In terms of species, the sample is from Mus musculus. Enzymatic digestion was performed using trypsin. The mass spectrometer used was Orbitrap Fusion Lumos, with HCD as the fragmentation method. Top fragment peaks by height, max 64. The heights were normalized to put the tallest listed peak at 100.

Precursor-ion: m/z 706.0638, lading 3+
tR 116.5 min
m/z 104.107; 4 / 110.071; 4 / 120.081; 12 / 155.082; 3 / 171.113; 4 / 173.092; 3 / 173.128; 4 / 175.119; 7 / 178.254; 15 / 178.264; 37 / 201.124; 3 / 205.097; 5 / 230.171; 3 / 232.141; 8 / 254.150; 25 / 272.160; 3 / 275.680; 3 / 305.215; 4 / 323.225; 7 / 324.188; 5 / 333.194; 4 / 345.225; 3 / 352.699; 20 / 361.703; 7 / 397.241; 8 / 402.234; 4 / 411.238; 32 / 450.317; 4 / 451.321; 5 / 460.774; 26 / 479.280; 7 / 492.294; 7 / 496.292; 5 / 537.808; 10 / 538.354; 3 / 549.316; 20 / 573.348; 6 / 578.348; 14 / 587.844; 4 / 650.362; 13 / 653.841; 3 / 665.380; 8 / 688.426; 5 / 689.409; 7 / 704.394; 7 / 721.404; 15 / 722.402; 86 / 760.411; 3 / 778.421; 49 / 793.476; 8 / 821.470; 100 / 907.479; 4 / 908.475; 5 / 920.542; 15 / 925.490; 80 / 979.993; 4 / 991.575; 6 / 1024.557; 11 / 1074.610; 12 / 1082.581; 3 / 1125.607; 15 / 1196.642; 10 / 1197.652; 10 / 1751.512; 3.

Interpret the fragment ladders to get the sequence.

Precursor neutral mass is 2115.170 Da (m/z 706.0638, charge state 3+).

y ladder, starting at 19.018 for water plus a proton, read from the C-terminus:
y1 175.119: +156.101 = R
y2 232.141: +57.022 = G
y3 345.225: +113.084 = L/I
y4 492.294: +147.069 = F
y5 549.316: +57.022 = G
y6 650.362: +101.046 = T
y7 721.404: +71.042 = A
y8 778.421: +57.017 = G
y9 925.490: +147.069 = F
y10 1024.557: +99.067 = V
y11 1125.607: +101.050 = T
y12 1196.642: +71.035 = A
MH+ - last y ion: 919.53 = a gap (residues unknown)

b series, N-terminal end first, starting from the mass of a proton (1.007):
b2 479.280: +478.273 = a gap consistent with S + S, after taking off the terminal +304.21
b3 578.348: +99.068 = V
b4 665.380: +87.032 = S
b5 722.402: +57.022 = G
b6 821.470: +99.068 = V
b7 920.542: +99.072 = V
b8 991.575: +71.033 = A

Combined: [gap 478.273]VSGVVATVFGATGFLGR. These steps give only the mass of each gap. Leu and Ile weigh the same, so both are written L.

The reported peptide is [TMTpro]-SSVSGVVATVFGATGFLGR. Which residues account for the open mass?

478.273: [TMTpro]-SS, 478.271 by calculation
The peptide's calculated mass is 2115.165 Da.

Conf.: confident, 99%
Interpreted peaks: 120.08 F immonium | 155.08 internal-AT-H2O | 171.11 internal-VA | 173.09 internal-AT | 173.13 internal-TV-CO | 175.12 y1 | 201.12 internal-TV | 205.10 internal-FG | 232.14 y2 | 254.15 internal-VAT-H2O | 272.16 internal-VAT | 305.22 tag ion | 345.23 y3 | 479.28 b2 | 492.29 y4 | 549.32 y5 | 578.35 b3 | 650.36 y6 | 665.38 b4 | 704.39 b5-H2O | 721.40 y7 | 722.40 b5 | 760.41 y8-H2O | 778.42 y8 | 793.48 a6 | 821.47 b6 | 907.48 y9-H2O | 920.54 b7 | 925.49 y9 | 991.58 b8 | 1024.56 y10 | 1074.61 b9-H2O | 1125.61 y11 | 1196.64 y12 | 1197.65 y12 isotope